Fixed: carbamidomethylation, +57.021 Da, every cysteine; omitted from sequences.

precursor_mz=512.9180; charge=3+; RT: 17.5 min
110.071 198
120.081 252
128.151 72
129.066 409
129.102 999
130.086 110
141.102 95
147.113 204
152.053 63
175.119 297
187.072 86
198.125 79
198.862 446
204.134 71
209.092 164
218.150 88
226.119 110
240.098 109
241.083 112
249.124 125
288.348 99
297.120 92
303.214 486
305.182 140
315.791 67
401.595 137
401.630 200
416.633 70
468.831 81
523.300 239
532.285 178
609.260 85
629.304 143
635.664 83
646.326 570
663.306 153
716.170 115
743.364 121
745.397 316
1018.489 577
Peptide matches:
#1 NKFESGEVNNDKR	high
Molecular formula: C63H101N21O24 | Precursor mass error: -0.4 ppm | Explained intensity: 39% | Bond coverage: 7 of 12 | From protein: LIM zinc-binding domain-containing protein (A0A3Q0KKZ5) | Protein positions: 68-80 | Order not shown by the fragments: N1-E4, S5-G6, N10-D11
Explained peaks:
mz,ion
120.08,imm(F)
175.12,y1
226.12,b2-NH3
303.21,y2
532.29,y4
609.26,b11-NH3²⁺
629.30,y5-NH3
646.33,y5
663.31,b6
745.40,y6
1018.49,y9

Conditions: Organism of origin: Schistosoma mansoni. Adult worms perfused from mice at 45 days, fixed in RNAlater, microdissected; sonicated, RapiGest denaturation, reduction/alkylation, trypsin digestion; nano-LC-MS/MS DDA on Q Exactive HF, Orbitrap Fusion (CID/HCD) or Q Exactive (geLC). Recorded for this sample: material: esophageal fragment; time: adult, 45 days after mouse infection. The enzyme used for digestion was trypsin.